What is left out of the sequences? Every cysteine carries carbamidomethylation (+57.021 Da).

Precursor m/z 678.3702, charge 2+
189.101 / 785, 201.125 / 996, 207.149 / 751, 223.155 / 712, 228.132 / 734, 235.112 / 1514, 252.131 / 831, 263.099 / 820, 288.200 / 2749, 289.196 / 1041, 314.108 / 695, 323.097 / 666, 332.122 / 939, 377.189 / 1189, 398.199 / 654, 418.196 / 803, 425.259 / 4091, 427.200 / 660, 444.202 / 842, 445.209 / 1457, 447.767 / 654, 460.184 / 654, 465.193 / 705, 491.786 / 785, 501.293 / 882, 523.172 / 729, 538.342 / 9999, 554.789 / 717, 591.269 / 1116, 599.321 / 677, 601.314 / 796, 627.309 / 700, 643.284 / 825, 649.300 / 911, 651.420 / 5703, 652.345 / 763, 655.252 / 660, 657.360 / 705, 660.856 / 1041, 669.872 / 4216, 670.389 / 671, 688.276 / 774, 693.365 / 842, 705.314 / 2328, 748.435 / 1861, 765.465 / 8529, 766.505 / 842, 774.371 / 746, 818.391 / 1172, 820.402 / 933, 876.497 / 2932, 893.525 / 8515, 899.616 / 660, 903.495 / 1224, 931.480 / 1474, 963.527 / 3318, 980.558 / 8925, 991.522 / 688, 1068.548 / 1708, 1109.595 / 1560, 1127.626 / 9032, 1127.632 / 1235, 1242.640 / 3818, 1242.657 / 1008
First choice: LDFSQNLLHIR [99%]
Modifications: none
Chemical formula: C61H98N18O17
Theoretical neutral mass: 1354.7357 Da
Intensity explained: 58%
From protein: Glycosylated lysosomal membrane protein (GLMP, Q0P5L7)
Location: 48-58
Taxon: Bos taurus
Precursor neutral mass: 1354.726 Da
Order not shown by the fragments: I10-R11
Explained peaks: 538.342 y4; 980.558 y8; 765.465 y6; 893.525 y7; 651.420 y5; 425.259 y3; 963.527 y8-17; 876.497 y7-17; 288.200 y2; 705.314 b6; 748.435 y6-17; 1068.548 b9; 931.480 b8; 445.209 b4-18; 1127.632 y9; 818.391 b7; 591.269 b5; 1242.657 y10; 201.125 a2; 263.099 int. DF; 228.132 int. NL

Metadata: Sample from Bos taurus. Experimental condition: strain: Holstein (donor dams); material: pooled embryos; setting: developed in vivo; time: blastocyst. Digestion of the proteins employed trypsin. Spectra were acquired on timsTOF Pro.